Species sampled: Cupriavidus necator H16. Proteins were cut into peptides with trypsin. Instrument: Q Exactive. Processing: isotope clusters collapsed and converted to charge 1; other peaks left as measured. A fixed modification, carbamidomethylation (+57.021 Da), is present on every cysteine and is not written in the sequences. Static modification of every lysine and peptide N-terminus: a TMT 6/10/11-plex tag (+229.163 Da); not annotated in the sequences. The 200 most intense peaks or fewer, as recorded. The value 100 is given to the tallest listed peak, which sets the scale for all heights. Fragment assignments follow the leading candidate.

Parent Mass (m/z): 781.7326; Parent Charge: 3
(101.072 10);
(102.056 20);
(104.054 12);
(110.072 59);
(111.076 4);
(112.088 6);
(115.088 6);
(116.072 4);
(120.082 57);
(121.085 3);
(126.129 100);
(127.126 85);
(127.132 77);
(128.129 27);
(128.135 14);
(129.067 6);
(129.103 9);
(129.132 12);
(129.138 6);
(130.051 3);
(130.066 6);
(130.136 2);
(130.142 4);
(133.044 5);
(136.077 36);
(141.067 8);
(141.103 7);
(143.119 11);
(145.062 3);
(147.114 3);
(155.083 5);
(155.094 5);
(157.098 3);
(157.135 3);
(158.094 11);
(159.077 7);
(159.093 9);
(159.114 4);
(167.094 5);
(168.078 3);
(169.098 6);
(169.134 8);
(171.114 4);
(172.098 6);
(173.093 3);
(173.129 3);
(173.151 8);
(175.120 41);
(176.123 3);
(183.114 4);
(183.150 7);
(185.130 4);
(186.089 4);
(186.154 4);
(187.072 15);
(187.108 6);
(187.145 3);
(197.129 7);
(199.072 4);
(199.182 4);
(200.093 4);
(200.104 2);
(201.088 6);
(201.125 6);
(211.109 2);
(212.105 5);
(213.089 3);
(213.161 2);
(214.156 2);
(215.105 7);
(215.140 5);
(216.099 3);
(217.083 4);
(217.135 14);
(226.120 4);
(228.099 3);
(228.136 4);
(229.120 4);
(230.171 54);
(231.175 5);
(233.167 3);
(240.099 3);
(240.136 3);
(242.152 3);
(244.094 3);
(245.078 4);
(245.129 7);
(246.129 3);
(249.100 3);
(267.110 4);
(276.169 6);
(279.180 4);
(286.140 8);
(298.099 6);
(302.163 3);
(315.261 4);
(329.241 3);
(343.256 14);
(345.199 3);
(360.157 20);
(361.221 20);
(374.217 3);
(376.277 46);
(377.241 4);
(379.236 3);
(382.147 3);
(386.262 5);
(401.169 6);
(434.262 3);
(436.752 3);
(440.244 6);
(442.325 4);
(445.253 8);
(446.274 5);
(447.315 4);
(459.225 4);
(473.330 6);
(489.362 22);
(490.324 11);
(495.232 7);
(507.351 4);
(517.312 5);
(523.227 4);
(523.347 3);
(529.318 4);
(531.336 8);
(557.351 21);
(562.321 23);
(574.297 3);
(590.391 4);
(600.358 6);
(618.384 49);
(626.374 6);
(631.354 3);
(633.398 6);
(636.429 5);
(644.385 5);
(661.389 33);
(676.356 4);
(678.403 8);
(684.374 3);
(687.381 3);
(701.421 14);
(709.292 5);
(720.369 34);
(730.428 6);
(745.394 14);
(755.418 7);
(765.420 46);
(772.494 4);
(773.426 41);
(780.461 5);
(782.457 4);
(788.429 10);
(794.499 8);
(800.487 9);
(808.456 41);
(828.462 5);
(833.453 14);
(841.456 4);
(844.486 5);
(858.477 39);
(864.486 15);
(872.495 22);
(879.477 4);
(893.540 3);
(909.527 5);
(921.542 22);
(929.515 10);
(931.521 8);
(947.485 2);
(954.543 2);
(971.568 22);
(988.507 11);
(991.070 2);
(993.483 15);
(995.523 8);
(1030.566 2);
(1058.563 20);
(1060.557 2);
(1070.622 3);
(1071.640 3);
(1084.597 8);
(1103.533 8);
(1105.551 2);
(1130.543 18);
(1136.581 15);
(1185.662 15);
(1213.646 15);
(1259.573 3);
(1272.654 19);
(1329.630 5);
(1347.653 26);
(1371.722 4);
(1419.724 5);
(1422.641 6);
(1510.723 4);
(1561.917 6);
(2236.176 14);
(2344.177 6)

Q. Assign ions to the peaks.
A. y1 +R at 175.120, y3 +VS at 361.221, y6 +PFD at 720.369, y7 +L at 833.453, y8 +C at 993.483, y9 +H at 1130.543, y11 +YE at 1422.641, b1 +F at 377.241, b2 +G at 434.262, b3 +Q at 562.321, b4 +V at 661.389, b5 +F at 808.456, b6 +I at 921.542, b7 +Y at 1084.597, b8 +E at 1213.646, b10 +HC at 1510.723, y1-NH3 at 158.094, y4-NH3 at 459.225, a4 at 633.398, a5 at 780.461, a6 at 893.540, internal PFD at 360.157, Imm-Q at 101.072, Imm-E at 102.056, Imm-H at 110.072, Imm-R-NH3 at 112.088, Imm-F at 120.082, Imm-C(cam) at 133.044, Imm-Y at 136.077, cleaved tag at 230.171, reporter at 126.129, reporter at 127.126, reporter at 127.132, reporter at 128.129, reporter at 128.135, reporter at 129.132, reporter at 129.138, reporter at 130.136, reporter at 130.142, Imm-H isotope at 111.076, Imm-F isotope at 121.085, y1 isotope at 176.123, cleaved tag isotope at 231.175

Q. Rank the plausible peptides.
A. FGQVFIYEHCLPFDVSR
Confidence: firm, 99%

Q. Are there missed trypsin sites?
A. No.